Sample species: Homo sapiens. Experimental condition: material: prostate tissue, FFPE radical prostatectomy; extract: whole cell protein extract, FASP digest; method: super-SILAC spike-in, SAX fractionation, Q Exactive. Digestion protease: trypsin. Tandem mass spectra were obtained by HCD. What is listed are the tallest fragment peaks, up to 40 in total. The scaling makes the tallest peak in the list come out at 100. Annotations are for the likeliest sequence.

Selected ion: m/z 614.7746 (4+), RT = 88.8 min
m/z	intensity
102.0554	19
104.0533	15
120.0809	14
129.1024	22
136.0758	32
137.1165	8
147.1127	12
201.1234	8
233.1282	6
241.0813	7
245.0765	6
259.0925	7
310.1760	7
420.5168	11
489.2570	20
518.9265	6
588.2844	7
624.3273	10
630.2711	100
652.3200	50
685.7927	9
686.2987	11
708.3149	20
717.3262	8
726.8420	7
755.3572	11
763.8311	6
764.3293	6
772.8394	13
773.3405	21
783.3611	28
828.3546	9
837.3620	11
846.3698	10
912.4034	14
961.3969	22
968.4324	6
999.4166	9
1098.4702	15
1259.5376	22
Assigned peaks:
102.0554	Imm-E
104.0533	Imm-M
120.0809	Imm-F
129.1024	y1-H2O
136.0758	Imm-Y
147.1127	y1
241.0813	EE-H2O internal
259.0925	EE internal
420.5168	y9+++
489.2570	b4
624.3273	a5
630.2711	y9++
652.3200	b5
708.3149	y11++
763.8311	y12-H2O++
764.3293	y12-NH3++
772.8394	y12++
773.3405	y12++ iso1
783.3611	b6
828.3546	y13-H2O++
837.3620	y13++
912.4034	b7
999.4166	y7
1098.4702	b9
1259.5376	y9
Candidates, best first:
1) NRAFYMEEGVPYC[+57.0215]ERDYEK | confident
Modified residues: carbamidomethylation on C13
Calculated monoisotopic mass: 2455.0573 Da
Explained intensity: 79%
Bond coverage: 9 of 18
Species: Homo sapiens
Neutral mass: 2455.069 Da